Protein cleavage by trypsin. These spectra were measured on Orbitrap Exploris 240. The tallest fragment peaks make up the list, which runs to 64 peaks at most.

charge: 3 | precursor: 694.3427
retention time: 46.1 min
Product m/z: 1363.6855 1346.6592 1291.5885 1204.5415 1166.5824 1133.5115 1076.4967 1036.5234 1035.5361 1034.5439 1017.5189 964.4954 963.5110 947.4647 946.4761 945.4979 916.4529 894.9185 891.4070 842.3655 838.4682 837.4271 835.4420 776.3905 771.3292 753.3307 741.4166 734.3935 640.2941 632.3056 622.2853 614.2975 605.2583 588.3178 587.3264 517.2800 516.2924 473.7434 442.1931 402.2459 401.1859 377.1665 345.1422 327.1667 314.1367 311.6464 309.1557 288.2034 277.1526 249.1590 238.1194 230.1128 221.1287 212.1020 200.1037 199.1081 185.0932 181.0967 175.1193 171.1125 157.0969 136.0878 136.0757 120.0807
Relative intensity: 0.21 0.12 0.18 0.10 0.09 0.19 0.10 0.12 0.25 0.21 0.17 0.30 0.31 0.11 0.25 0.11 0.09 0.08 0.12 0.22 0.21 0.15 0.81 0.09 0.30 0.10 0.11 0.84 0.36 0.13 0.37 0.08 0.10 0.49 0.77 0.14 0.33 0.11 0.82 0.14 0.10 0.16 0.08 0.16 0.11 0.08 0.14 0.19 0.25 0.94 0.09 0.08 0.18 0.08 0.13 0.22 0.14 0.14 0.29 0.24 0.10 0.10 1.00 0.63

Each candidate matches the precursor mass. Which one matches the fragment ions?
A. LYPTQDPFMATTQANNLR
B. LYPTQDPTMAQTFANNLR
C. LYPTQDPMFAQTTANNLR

The peptide is LYPTQDPTMAQTFANNLR (B).

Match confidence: 0.99
Ion assignments: 175.1193: y1 | 288.2034: y2 | 402.2459: y3 | 516.2924: y4 | 587.3264: y5 | 734.3935: y6 | 835.4420: y7 | 963.5110: y8 | 1034.5439: y9 | 1363.6855: y12 | 277.1526: b2 | 916.4529: b8 | 945.4979: y8-H2O | 946.4761: y8-NH3 | 473.7434: y8-NH3(2+) | 1017.5189: y9-NH3 | 1346.6592: y12-NH3 | 249.1590: a2 | 171.1125: internal PT-CO | 181.0967: internal PT-H2O | 199.1081: internal PT | 200.1037: internal AQ | 212.1020: internal TQ-H2O | 230.1128: internal TQ | 309.1557: internal PTQ-H2O | 314.1367: internal DPT | 327.1667: internal PTQ | 345.1422: internal TQD | 401.1859: internal PTMA | 442.1931: internal PTQD | 640.2941: internal PTQDPT | 120.0807: imm(F) | 136.0757: imm(Y)